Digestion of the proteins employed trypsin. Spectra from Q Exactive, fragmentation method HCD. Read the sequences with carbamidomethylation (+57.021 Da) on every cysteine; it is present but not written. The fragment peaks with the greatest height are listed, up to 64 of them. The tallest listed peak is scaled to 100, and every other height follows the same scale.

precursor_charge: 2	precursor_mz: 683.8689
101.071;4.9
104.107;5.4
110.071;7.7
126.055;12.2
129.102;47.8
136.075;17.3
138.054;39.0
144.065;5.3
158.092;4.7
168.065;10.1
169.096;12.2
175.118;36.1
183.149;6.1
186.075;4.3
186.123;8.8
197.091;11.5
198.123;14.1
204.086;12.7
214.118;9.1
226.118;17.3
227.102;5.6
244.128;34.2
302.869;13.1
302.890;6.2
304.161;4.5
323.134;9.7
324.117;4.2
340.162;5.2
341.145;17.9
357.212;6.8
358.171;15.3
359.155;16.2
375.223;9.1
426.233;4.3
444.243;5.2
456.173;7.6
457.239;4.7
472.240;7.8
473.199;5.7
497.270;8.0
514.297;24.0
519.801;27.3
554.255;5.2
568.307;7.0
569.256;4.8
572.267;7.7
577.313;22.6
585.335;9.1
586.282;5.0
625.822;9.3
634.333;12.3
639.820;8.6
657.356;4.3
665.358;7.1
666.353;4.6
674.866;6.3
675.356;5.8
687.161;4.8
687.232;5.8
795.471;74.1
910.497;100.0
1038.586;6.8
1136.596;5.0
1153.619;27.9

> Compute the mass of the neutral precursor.
The neutral mass is 1365.723 Da, from (m/z − 1.00728) × 2.

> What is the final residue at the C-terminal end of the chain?
Arginine (R)

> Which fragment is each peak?
y1-NH3 (158.092), internal PA (169.096), y1 (175.118), a2 (186.123), b2-NH3 (197.091), b2 (214.118), internal N[+0.9840]K (244.128), y2 (304.161), internal KDL (357.212), internal NN[+0.9840]K (358.171), internal N[+0.9840]KD (359.155), b4 (457.239), internal N[+0.9840]KDL (472.240), internal NN[+0.9840]KD (473.199), y4-NH3 (497.270), y4 (514.297), y9++ (519.801), b5-H2O (554.255), y5-NH3 (568.307), b5 (572.267), y10++ (577.313), y5 (585.335), y11-NH3++ (625.822), y11++ (634.333), y6-NH3 (665.358), precursor-H2O++ (674.866), precursor-NH3++ (675.356), y7 (795.471), y8 (910.497), y9 (1038.586), y10-NH3 (1136.596), y10 (1153.619)

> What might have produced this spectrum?
VNN[+0.9840]KDLPAPIER 0.99

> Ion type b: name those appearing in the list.
b2, b4 and b5.